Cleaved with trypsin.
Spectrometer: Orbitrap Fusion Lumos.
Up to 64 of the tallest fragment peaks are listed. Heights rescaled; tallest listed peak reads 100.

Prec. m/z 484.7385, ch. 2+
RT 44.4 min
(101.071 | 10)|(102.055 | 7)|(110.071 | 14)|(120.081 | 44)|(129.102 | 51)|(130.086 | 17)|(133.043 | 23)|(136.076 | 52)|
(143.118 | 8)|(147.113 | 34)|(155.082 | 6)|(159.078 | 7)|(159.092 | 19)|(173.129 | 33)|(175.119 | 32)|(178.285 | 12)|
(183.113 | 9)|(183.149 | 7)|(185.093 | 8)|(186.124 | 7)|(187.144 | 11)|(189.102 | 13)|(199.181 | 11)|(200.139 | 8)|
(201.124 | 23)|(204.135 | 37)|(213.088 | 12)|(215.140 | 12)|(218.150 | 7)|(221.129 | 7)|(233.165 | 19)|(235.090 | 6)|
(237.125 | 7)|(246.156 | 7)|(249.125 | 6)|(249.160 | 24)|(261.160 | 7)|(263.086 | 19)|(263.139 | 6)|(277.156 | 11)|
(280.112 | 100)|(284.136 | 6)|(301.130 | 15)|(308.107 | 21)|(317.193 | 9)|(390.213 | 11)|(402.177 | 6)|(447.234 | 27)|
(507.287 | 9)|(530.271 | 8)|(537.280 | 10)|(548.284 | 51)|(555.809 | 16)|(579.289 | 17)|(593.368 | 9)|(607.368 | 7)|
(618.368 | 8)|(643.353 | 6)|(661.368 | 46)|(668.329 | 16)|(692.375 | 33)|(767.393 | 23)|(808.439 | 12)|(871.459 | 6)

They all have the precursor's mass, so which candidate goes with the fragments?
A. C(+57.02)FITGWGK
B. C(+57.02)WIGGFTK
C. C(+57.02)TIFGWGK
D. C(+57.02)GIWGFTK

A; C(+57.02)FITGWGK. Matched b and y ions: 8 for A, 2 for B, 5 for C and 2 for D.

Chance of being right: 99%
Assignments: 147.113 y1; 204.135 y2; 390.213 y3; 447.234 y4; 548.284 y5; 661.368 y6; 808.439 y7; 308.107 b2; 129.102 y1-18; 130.086 y1-17; 186.124 y2-18; 530.271 y5-18; 643.353 y6-18; 133.043 a1; 280.112 a2; 159.078 int TG; 187.144 int IT-28; 215.140 int IT; 233.165 int FI-28; 261.160 int FI; 301.130 int GWG; 402.177 int TGWG; 120.081 immonium F; 159.092 immonium W